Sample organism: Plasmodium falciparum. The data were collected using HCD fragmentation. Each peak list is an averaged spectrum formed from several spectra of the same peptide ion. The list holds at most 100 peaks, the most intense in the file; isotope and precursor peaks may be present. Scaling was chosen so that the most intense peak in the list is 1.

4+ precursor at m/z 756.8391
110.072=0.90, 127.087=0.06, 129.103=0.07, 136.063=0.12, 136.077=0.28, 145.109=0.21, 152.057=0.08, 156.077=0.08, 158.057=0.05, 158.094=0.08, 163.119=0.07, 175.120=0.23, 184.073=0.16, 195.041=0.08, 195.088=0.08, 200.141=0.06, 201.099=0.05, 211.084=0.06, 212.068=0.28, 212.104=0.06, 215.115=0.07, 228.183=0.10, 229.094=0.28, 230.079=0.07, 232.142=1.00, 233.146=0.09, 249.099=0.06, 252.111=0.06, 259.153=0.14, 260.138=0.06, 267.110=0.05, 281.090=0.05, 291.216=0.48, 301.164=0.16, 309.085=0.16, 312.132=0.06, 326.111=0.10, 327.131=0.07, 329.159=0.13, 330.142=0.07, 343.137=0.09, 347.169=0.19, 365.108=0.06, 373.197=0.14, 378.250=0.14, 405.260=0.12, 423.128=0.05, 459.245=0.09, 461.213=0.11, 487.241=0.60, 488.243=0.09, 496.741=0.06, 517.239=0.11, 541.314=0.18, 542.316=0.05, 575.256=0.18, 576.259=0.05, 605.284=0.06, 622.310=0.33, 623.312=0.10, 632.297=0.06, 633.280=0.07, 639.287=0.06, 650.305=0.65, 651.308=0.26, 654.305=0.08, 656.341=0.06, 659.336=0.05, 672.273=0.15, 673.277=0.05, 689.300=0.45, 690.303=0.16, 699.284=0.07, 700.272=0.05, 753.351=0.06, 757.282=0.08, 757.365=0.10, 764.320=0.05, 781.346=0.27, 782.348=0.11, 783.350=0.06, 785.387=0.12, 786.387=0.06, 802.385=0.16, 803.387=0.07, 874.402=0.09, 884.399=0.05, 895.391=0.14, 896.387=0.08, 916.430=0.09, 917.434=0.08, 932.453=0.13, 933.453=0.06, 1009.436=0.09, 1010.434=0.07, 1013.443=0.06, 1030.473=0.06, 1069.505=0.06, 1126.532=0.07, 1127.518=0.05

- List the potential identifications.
  (itraq4)-DQEHTQHEQPNDSAHGHFEDYSK(itraq4), probability 99%

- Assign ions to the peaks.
  110.072 Imm-H; 136.077 Imm-Y; 145.109 whole tag; 232.142 a1; 233.146 a1 M+1; 260.138 b1; 291.216 y1; 327.131 internal-PND; 378.250 y2; 517.239 b3; 541.314 y3; 542.316 y3 M+1; 575.256 b8++; 632.297 y9++; 639.287 b9++; 654.305 b4; 656.341 y4; 785.387 y5; 786.387 y5 M+1; 874.402 y14++; 932.453 y6; 933.453 y6 M+1; 1069.505 y7; 1126.532 y8; 1127.518 y8 M+1

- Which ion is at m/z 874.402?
  m/z 874.402 is assigned as y14++, that is, the last 14 residues (PNDSAHGHFEDYSK), charge 2+.

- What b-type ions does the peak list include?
  b1, b3, b4, b8 and b9.